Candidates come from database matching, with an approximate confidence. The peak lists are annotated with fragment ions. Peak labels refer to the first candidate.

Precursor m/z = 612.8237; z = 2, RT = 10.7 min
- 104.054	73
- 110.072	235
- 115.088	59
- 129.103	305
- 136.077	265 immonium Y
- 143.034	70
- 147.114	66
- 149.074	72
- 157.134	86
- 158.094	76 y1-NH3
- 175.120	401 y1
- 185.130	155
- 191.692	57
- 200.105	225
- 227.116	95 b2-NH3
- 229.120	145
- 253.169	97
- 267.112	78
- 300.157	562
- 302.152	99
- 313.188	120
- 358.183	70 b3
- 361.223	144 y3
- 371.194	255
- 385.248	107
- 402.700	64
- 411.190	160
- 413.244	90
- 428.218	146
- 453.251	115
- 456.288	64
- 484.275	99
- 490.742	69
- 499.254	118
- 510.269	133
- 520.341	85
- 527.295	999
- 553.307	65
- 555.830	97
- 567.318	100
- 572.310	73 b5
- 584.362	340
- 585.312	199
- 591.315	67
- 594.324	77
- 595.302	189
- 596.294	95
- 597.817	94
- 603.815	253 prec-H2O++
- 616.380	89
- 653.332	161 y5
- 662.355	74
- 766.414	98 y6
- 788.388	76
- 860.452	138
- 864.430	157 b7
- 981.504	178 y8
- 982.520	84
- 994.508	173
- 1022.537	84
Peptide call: SRNTLYESVR (confidence 0.99)
Calculated mass: 1223.6258 Da
Precursor mass error: +5.7 ppm
Matched intensity: 22%
Taxon: Acididesulfobacillus acetoxydans
Observed mass: 1223.633 Da

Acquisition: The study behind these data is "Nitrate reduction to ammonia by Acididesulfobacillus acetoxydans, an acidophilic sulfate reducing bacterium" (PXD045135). The sample comes from Acididesulfobacillus acetoxydans. Conditions of this sample: strain: DSM 29876; material: cells; medium: anoxic basal medium with glycerol and yeast extract; time: mid-exponential phase; treatment: nitrate as electron acceptor (20 mM nitrate). enzyme=trypsin. Acquired on Orbitrap Exploris 480 with HCD.